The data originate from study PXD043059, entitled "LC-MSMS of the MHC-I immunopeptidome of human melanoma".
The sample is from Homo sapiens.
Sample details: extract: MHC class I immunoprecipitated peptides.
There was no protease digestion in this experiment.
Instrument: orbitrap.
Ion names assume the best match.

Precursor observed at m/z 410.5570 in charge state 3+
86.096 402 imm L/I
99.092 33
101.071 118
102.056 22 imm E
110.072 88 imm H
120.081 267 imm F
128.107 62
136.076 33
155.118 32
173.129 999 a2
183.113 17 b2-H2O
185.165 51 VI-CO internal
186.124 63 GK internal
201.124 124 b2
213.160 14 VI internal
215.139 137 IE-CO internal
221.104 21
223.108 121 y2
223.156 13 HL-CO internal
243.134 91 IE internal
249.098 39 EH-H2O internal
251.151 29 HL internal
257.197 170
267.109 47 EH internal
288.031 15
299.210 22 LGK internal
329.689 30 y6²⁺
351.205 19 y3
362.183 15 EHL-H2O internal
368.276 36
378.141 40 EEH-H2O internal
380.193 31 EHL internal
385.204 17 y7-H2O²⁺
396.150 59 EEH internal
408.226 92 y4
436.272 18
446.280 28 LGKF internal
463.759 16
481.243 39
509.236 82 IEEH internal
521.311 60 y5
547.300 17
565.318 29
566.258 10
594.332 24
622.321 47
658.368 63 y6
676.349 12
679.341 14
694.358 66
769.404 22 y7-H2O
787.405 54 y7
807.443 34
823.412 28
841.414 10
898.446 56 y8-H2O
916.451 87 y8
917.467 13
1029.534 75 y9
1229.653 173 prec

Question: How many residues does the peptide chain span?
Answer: The peptide is 11 residues long.

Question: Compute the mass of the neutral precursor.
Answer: Taking the proton mass 1.00728 off the m/z and then multiplying by 3 gives 1228.649 Da.

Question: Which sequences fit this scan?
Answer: TVIEEHLGKFG
Confidence: 99%

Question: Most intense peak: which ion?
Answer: It is a2 at m/z 173.129: the first 2 residues (TV), charge 1+, minus CO.

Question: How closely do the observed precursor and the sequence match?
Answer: The expected m/z is 410.5557, making the error +3.2 ppm.